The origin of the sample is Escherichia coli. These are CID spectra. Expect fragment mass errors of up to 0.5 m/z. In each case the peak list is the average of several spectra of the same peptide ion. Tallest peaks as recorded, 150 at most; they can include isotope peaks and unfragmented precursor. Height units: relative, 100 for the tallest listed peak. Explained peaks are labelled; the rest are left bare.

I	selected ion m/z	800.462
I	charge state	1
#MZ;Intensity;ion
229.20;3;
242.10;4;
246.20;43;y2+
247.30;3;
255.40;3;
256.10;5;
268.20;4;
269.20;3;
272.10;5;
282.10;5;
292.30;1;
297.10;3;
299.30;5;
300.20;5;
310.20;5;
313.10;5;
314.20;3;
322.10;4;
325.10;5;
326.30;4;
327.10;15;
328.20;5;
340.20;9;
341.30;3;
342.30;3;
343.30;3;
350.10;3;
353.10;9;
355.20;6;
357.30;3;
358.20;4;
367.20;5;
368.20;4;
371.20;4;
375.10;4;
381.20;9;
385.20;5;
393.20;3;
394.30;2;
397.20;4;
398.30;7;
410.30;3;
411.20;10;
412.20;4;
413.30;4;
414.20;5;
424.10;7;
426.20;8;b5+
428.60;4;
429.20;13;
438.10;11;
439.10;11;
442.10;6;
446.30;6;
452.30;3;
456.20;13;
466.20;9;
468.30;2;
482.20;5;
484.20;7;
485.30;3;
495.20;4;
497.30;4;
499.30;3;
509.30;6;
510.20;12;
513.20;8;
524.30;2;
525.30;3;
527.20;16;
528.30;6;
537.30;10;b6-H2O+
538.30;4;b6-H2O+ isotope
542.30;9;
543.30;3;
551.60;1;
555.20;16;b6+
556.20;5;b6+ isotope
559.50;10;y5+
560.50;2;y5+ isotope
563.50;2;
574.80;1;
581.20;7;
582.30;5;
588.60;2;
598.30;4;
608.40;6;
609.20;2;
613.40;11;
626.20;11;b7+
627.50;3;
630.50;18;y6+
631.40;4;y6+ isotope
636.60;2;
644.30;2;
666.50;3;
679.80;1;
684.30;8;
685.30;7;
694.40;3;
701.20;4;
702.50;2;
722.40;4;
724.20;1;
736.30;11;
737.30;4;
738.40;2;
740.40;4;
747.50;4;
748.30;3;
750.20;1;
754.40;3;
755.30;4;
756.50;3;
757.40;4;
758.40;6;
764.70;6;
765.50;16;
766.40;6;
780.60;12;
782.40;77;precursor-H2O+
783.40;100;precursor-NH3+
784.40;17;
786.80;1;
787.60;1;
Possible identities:
  VAALAEAR, probability 99%
Intensity explained: 35%; Backbone bonds with an ion: 5 of 7; From protein: Polyribonucleotide nucleotidyltransferase (pnp, P05055); Taxon: Escherichia coli